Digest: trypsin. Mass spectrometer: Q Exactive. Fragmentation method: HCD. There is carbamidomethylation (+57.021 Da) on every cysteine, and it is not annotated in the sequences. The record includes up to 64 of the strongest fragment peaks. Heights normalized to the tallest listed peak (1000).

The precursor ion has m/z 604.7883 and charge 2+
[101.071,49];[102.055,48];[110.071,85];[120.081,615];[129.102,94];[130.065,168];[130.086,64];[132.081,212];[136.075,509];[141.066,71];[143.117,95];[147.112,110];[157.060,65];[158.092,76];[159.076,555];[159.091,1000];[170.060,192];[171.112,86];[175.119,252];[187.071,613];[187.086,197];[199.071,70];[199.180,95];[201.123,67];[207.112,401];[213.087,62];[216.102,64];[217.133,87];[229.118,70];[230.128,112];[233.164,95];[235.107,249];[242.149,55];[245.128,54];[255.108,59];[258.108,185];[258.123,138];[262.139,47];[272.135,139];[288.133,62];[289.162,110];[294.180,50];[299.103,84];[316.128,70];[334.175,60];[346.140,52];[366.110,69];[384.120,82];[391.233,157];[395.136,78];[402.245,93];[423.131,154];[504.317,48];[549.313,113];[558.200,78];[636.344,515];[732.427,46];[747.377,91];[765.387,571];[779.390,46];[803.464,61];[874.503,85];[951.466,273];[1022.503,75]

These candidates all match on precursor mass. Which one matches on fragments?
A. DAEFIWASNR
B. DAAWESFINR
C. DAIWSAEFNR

Choose B, DAAWESFINR.

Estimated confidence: high
Assigned peaks: imm E at 102.055 | imm F at 120.081 | y1-NH3 at 158.092 | a2 at 159.076 | imm W at 159.091 | y1 at 175.119 | b2 at 187.071 | int(AW-CO) at 230.128 | b3 at 258.108 | int(AW) at 258.123 | y2-NH3 at 272.135 | int(WE-CO) at 288.133 | y2 at 289.162 | int(WE) at 316.128 | y3 at 402.245 | y4 at 549.313 | y5 at 636.344 | y6-H2O at 747.377 | y6 at 765.387 | y7 at 951.466 | y8 at 1022.503
Further peaks fit a co-eluting peptide: AYVAAVELPFK, charge 2, m/z 604.34; its peaks: y1 at 147.112 | b2 at 235.107 | y2 at 294.180 | b3 at 334.175 | y3 at 391.233 | y4 at 504.317 | y6 at 732.427 | y7 at 803.464 | y8 at 874.503